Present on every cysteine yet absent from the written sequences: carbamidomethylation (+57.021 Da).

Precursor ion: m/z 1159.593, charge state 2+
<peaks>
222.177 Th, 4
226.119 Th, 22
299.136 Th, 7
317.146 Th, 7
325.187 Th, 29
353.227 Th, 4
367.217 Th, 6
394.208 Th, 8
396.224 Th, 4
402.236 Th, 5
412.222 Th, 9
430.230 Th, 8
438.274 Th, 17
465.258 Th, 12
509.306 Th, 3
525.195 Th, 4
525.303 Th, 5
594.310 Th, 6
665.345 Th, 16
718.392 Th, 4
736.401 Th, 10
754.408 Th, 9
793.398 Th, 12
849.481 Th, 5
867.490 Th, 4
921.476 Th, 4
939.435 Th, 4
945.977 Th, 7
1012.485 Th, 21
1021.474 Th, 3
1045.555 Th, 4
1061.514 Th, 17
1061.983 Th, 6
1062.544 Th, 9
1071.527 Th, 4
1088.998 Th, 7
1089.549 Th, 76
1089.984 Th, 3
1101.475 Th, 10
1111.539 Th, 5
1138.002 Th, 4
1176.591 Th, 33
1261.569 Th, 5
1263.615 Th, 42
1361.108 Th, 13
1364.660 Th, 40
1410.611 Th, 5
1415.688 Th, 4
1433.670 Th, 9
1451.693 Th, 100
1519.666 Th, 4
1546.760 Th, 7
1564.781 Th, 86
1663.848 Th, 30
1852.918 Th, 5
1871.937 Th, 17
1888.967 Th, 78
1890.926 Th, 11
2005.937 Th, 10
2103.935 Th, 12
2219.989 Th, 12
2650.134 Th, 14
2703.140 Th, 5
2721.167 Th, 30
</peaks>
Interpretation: LGSTAPQVLSTSSPAQQAENEAK(+4)
Estimated probability: 99%
Monoisotopic mass: 2317.1699 Da; Share of listed intensity explained: 73%; Cleavages seen: 14 of 22; Species: Homo sapiens; Neutral mass: 2317.171 Da; Residues the ladder does not order: L1-A5, P6-Q7, P14-A15, N20-E21, A22-K23
What each peak is: y2 (222.18), PQ internal (226.12), GSTA internal (317.15), PQV internal (325.19), APQV internal (396.22), a5 (402.24), b5-H2O (412.22), b5 (430.23), PQVL internal (438.27), y4 (465.26), PQVLS internal (525.30), y5 (594.31), y6 (665.35), b8-H2O (736.40), b8 (754.41), y7 (793.40), b9-H2O (849.48), b9 (867.49), y8 (921.48), y10-H2O (1071.53), y10 (1089.55), y11 (1176.59), y12 (1263.62), y13 (1364.66), y14-H2O (1433.67), y14 (1451.69), y15-H2O (1546.76), y15 (1564.78), y16 (1663.85), y18-NH3 (1871.94), y18 (1888.97)

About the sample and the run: Sample species: Homo sapiens. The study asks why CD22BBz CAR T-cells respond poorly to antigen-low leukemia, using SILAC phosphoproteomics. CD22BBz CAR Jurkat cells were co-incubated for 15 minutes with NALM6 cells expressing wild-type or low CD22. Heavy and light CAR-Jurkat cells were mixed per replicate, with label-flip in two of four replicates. The proteins were cleaved with trypsin. MS used: Q Exactive HF-X. Note that fragments of known charge are reported as if singly charged.